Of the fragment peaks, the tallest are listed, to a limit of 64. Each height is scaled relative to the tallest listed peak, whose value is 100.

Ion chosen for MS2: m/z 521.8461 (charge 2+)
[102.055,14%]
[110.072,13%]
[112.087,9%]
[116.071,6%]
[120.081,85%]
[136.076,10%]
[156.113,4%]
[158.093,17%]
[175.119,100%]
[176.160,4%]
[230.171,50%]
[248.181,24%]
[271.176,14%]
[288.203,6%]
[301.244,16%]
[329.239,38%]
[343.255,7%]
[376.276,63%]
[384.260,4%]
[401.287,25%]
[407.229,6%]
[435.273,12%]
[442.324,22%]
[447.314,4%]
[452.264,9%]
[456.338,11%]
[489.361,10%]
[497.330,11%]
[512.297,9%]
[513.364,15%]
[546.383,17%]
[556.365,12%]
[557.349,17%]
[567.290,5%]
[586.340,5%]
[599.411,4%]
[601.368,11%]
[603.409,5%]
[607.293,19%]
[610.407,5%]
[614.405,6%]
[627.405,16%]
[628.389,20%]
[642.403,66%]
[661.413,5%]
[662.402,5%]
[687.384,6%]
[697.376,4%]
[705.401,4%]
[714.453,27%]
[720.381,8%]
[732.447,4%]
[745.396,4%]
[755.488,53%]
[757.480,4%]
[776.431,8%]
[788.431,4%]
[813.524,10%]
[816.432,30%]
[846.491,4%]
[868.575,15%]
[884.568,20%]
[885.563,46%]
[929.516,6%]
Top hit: [+229.1629]-VIAELIR, probability 60%; else [+229.1629]-VIAEILR, probability 35%
Precursor neutral mass: 1041.678 Da
Assigned peaks, assuming the first: 102.055 -> immonium E, 112.087 -> immonium R-NH3, 158.093 -> y1-NH3, 175.119 -> y1, 230.171 -> whole tag, 271.176 -> y2-NH3, 288.203 -> y2, 301.244 -> a1, 329.239 -> b1, 384.260 -> y3-NH3, 401.287 -> y3, 442.324 -> b2, 513.364 -> b3, 601.368 -> y5, 614.405 -> a4, 642.403 -> b4, 714.453 -> y6, 755.488 -> b5, 868.575 -> b6

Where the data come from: The sample was obtained from Rattus norvegicus. Sample conditions: material: adenohypophysis; multiplexed conditions: negative control and GnRH (gonadorelin) treated. For digestion, trypsin was used. Acquisition details: instrument Q Exactive HF, fragmentation HCD.